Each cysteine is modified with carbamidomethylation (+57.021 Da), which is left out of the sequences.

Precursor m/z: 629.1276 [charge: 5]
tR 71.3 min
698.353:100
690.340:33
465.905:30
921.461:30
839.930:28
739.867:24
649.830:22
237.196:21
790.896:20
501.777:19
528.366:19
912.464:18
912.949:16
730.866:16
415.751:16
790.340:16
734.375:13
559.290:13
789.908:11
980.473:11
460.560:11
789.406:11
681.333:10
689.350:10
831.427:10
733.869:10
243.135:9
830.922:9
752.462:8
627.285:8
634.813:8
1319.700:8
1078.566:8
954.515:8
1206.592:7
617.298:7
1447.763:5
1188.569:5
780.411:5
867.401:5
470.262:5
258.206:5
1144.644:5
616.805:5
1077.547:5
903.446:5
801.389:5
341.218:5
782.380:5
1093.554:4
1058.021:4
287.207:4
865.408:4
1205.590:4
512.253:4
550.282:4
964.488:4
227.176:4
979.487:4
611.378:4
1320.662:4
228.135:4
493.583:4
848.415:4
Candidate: GAIEVLIREYSSELNAPSQESDSHPRKK picked at isotope +1, 0.90
Molecular formula: C134H218N40O47
Monoisotopic mass: 3139.5898 Da
Share of listed intensity explained: 36%
Source protein: RNA-binding protein 25 (RBM25, P49756)
Position in protein: 209-236
Species: Homo sapiens
Precursor neutral mass: 3140.602 Da (M+1 peak)
Peak assignments:
mz,ion
528.366,y4
752.462,y6
954.515,y8
649.830,y11(2+)
698.353,y12(2+)
465.905,y12(3+)
733.869,y13(2+)
790.896,y14(2+)
470.262,b5
1144.644,b10
1447.763,b13
689.350,y12-H2O(2+)
782.380,y14-NH3(2+)
903.446,y16-NH3(2+)
734.375,y13(2+)+i

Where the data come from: The sample was sourced from Homo sapiens. Recorded for this sample: strain: U2OS; treatment: hydroxyurea; time: 2 h; extract: His10-SUMO-2 conjugate purification (denaturing). Proteins were proteolysed with trypsin. Tandem mass spectra were obtained by HCD.